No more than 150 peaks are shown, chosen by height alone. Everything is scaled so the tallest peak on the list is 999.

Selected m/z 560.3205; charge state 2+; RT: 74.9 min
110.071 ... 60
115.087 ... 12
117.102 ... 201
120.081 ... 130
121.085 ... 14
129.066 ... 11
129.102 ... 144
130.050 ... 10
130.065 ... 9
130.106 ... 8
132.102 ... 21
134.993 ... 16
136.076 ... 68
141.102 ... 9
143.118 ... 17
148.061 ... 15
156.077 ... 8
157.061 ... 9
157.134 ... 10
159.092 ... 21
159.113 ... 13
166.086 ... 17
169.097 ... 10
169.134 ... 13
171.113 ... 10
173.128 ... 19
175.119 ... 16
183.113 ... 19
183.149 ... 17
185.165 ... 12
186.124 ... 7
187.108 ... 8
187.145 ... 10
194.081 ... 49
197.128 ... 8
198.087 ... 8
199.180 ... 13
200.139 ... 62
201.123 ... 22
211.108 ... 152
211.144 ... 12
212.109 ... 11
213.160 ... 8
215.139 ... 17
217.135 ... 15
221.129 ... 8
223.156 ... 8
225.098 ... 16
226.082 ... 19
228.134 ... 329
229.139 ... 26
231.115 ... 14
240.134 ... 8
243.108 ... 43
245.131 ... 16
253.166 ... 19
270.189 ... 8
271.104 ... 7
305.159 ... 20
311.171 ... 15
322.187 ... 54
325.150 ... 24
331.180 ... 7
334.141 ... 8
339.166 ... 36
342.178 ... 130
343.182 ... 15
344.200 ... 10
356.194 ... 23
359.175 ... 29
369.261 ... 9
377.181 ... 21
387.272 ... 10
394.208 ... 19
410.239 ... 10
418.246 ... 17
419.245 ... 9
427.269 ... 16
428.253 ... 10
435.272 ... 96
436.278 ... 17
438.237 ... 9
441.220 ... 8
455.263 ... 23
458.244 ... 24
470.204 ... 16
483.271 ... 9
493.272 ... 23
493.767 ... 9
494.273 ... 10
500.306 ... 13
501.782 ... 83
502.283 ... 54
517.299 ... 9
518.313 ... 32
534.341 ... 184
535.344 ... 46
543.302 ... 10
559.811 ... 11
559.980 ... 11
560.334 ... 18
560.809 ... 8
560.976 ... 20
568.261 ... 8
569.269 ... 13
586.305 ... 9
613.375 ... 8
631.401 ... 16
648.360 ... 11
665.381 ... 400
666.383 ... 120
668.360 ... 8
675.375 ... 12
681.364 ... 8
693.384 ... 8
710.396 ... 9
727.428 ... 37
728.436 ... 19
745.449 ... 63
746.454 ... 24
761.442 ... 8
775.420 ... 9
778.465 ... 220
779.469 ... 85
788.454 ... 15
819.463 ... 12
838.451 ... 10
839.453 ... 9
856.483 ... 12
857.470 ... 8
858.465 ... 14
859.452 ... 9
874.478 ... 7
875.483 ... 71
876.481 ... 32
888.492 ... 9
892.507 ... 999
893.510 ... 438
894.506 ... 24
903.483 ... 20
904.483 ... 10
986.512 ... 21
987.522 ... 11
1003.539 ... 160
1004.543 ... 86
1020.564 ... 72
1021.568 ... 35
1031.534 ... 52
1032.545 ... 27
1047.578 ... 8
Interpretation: VQNLMVLRF 99%
Chemical formula: C51H86N14O12S
Theoretical neutral mass: 1118.6270 Da
Precursor mass error: -0.5 ppm
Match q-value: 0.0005
Organism: Homo sapiens
Measured neutral mass: 1118.626 Da
Residues whose order the peaks leave open: none
Explained peaks:
immonium F: 120.081
immonium F isotope: 121.085
y1: 166.086
int VL-CO: 185.165
a2: 200.139
b2-NH3: 211.108
b2-NH3 isotope: 212.109
int VL: 213.160
int LM-CO: 217.135
b2: 228.134
b2 isotope: 229.139
int MV: 231.115
int QN: 243.108
int LM: 245.131
y2-NH3: 305.159
y2: 322.187
b3-NH3: 325.150
b3: 342.178
b3 isotope: 343.182
int LMV: 344.200
int QNL: 356.194
int NLM: 359.175
int VLR: 369.261
y3-NH3: 418.246
a4: 427.269
y3: 435.272
y3 isotope: 436.278
b4-NH3: 438.237
b4: 455.263
int NLMV: 458.244
y4: 534.341
y4 isotope: 535.344
b5: 586.305
y5-NH3: 648.360
y5: 665.381
y5 isotope: 666.383
y6-NH3: 761.442
y6: 778.465
y6 isotope: 779.469
y7-NH3: 875.483
y7-NH3 isotope: 876.481
y7: 892.507
y7 isotope: 893.510
y7 2nd isotope: 894.506
y8-NH3: 1003.539
y8-NH3 isotope: 1004.543
y8: 1020.564
y8 isotope: 1021.568

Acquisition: The study covers Escherichia coli and Homo sapiens. Sample preparation did not include digestion with a protease. Acquisition details: instrument Orbitrap Exploris 480, fragmentation HCD.